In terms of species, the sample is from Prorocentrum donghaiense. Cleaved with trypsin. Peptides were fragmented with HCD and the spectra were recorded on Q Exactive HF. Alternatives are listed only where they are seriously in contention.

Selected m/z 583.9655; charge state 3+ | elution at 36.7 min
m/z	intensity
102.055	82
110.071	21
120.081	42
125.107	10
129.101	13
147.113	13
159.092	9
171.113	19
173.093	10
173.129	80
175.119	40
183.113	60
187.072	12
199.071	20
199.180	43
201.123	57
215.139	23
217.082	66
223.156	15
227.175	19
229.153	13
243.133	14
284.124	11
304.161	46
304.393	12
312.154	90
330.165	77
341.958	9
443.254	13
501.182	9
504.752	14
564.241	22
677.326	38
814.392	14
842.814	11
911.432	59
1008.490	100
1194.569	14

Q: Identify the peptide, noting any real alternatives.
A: ISELLGEPPHIMEER (0.99)

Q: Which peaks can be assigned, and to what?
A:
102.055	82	imm E
110.071	21	imm H
120.081	42	unassigned
125.107	10	unassigned
129.101	13	unassigned
147.113	13	unassigned
159.092	9	unassigned
171.113	19	LG internal
173.093	10	unassigned
173.129	80	a2
175.119	40	y1
183.113	60	b2-H2O
187.072	12	GE internal
199.071	20	SE-H2O internal
199.180	43	LL-CO internal
201.123	57	b2
215.139	23	EL-CO internal
217.082	66	SE internal
223.156	15	unassigned
227.175	19	LL internal
229.153	13	unassigned
243.133	14	EL internal
284.124	11	GEP internal
304.161	46	y2
304.393	12	unassigned
312.154	90	b3-H2O
330.165	77	b3
341.958	9	unassigned
443.254	13	b4
501.182	9	unassigned
504.752	14	y8++
564.241	22	y4
677.326	38	y5
814.392	14	y6
842.814	11	unassigned
911.432	59	y7
1008.490	100	y8
1194.569	14	y10

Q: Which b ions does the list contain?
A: b2, b3 and b4.

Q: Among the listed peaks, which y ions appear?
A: y1, y2, y4, y5, y6, y7, y8 and y10.

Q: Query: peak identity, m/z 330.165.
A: m/z 330.165 is b3: the first 3 residues (ISE), charge 1+.

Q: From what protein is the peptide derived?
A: GED domain-containing protein (PCOR1329_LOCUS62958, A0ABN9W4I1, Prorocentrum cordatum), residues 160 to 174.